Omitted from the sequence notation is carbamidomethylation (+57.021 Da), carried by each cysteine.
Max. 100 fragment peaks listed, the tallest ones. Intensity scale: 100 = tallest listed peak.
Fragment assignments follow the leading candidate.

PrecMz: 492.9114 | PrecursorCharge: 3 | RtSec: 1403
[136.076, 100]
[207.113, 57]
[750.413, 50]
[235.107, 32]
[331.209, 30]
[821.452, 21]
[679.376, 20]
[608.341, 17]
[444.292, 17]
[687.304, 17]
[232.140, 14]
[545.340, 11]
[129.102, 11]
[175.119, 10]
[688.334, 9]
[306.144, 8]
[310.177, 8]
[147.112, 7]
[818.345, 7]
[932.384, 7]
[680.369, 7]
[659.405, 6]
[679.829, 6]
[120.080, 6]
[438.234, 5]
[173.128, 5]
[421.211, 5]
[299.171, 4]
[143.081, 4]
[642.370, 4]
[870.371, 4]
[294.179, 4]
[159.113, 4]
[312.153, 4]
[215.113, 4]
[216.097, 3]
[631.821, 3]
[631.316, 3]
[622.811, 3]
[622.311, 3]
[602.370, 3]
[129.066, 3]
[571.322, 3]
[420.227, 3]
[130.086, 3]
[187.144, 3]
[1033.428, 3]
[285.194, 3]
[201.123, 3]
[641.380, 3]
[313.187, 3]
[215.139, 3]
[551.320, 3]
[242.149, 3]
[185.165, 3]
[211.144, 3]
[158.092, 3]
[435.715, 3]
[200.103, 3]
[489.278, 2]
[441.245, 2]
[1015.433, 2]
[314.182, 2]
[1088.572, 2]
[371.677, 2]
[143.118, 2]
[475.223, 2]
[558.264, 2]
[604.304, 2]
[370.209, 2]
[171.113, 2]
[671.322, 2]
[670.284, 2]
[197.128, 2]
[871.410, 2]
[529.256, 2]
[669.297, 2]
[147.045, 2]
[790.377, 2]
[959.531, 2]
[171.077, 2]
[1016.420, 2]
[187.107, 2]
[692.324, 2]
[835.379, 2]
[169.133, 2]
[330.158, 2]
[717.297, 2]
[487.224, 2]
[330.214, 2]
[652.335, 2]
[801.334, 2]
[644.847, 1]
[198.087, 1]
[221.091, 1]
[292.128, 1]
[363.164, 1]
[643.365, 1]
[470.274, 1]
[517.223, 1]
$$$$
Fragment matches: 158.092 = y1-NH3+, 175.119 = y1+, 198.087 = b2-H2O+, 215.113 = y2-NH3+, 216.097 = b2+, 232.140 = y2+, 235.107 = b4-H2O++, 314.182 = y3-NH3+, 331.209 = y3+, 444.292 = y4+, 487.224 = b4+, 517.223 = b9++, 545.340 = y5+, 558.264 = b5+, 622.311 = y11-H2O++, 622.811 = y11-NH3++, 631.316 = y11++, 631.821 = y11++ iso1, 669.297 = b6-H2O+, 670.284 = b6-NH3+, 679.829 = y12-NH3++, 687.304 = b6+, 688.334 = y12++, 818.345 = b7+, 932.384 = b8+, 1015.433 = b9-H2O+, 1033.428 = b9+
Sequence: TNDRAEMNTLVGR (99%)
Molecular formula: C58H101N21O22S
Theoretical neutral mass: 1475.7151 Da
Matched intensity: 30%
Bonds covered: 11 of 12
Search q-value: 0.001

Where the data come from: Enzymatic digestion was performed using trypsin. Data were collected with HCD fragmentation on Q Exactive HF.